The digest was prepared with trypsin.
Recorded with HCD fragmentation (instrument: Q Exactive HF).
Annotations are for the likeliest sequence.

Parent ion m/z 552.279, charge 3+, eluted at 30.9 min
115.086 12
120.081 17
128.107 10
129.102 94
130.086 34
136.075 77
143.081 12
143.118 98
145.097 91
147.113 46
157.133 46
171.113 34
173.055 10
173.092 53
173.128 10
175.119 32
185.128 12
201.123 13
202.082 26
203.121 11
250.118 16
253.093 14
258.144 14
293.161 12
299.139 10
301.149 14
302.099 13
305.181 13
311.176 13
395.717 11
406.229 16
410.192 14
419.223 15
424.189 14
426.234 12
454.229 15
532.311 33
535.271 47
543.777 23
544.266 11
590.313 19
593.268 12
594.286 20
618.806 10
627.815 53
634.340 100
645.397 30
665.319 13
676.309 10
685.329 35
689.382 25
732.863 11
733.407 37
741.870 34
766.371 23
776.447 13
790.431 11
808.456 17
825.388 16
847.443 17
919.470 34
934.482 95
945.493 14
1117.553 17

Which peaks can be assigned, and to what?
147.113	y1 +K
305.181	y3 +GT
419.223	y4 +N
532.311	y5 +L
645.397	y6 +I
808.456	y7 +Y
1117.553	y10 +GDH
627.815	y11(2+) +H
685.329	y12(2+) +D
741.870	y13(2+) +I
173.092	b2 +TA
424.189	b8(2+)
618.806	b11(2+) +YIL
129.102	y1-18
130.086	y1-17
258.144	y5-17(2+)
732.863	y13-18(2+)
145.097	a2
136.075	Imm-Y

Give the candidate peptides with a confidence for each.
TAIDHGDHYILNGTK, probability 0.99